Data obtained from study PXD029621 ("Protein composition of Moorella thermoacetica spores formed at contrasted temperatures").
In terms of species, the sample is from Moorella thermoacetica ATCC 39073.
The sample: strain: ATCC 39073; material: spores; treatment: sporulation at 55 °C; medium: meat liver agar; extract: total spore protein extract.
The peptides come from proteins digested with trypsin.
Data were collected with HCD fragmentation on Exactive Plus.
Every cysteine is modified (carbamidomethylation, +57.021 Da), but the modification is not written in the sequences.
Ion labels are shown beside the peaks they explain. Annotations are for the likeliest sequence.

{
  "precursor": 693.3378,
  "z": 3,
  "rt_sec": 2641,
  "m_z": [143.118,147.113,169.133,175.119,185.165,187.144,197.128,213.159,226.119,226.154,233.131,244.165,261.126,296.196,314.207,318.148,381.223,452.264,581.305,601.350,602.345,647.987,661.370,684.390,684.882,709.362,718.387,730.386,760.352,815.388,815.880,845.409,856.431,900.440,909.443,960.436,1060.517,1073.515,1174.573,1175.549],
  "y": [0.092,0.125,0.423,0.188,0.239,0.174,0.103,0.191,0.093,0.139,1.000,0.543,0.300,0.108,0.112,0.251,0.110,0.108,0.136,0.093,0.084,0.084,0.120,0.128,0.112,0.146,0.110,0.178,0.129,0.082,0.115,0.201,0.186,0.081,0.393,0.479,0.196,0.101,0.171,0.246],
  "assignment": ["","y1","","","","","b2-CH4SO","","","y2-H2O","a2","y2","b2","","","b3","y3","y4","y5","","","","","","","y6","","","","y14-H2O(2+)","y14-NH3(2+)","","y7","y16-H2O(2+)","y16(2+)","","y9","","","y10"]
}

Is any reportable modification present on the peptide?
Yes, it is modified: oxidation on M1.

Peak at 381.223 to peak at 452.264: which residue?
The residue matching the gap of 71.041 is alanine (A), residue mass 71.037.

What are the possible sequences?
M[Oxidation]IGLQTDKDGFFQEAHPK
Estimated confidence: 0.99
Lower-ranked matches: none

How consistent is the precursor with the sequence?
With a calculated m/z of 693.3386, the error comes to -1.1 ppm.

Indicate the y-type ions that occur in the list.
y1, y2, y3, y4, y5, y6, y7, y9, y10 and y16.

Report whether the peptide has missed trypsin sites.
1, located after K8.

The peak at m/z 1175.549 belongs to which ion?
That's y10 at m/z 1175.549, in other words the last 10 residues (DGFFQEAHPK), charge 1+.